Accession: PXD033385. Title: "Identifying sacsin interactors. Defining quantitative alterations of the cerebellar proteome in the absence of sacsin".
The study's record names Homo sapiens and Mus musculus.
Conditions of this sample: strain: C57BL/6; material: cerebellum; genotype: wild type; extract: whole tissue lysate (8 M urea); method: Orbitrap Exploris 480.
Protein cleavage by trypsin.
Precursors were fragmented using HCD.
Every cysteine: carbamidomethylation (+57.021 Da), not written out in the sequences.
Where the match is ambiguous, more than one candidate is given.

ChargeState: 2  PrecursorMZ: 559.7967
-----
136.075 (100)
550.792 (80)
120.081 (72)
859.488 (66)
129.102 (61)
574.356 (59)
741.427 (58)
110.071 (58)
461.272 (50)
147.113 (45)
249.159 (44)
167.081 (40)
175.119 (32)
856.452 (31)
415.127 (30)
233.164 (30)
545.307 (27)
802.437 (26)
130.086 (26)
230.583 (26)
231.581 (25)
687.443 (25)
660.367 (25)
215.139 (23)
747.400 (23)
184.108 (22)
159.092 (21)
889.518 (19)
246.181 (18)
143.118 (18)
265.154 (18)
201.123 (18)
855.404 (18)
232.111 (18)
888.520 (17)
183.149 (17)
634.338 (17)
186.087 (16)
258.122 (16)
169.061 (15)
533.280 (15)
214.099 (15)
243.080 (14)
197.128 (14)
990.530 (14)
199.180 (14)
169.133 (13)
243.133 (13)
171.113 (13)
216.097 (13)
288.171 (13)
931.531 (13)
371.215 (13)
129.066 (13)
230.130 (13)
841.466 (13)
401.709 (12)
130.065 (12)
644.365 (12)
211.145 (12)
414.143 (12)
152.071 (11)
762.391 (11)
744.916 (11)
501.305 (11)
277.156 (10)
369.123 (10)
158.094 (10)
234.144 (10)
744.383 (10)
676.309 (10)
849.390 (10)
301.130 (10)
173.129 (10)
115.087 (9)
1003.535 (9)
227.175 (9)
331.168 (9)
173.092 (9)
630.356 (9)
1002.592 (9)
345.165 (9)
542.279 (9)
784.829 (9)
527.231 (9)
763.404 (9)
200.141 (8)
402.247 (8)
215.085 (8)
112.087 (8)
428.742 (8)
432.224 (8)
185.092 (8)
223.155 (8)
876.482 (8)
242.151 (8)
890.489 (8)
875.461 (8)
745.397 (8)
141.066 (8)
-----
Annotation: precursor-H2O^2 550.792; y8 859.488; y1-H2O 129.102; y5 574.356; y4 461.272; y1 147.113; b4-NH3 415.127; y1-NH3 130.086; y6 687.443; y2 246.181; b8-H2O 855.404; a2 232.111; b2-NH3 243.080; y9 990.530; b4-H2O 414.143; b5-H2O 527.231
Suggested sequence: QMGDILSQVK, probability 0.99
Modifications: none
Molecular formula: C47H83N13O16S
Theoretical neutral mass: 1117.5801 Da
Mass error: -1.2 ppm
Matched intensity: 27%
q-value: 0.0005
Observed mass: 1117.579 Da
Residues whose order the peaks leave open: G3-D4, S7-Q8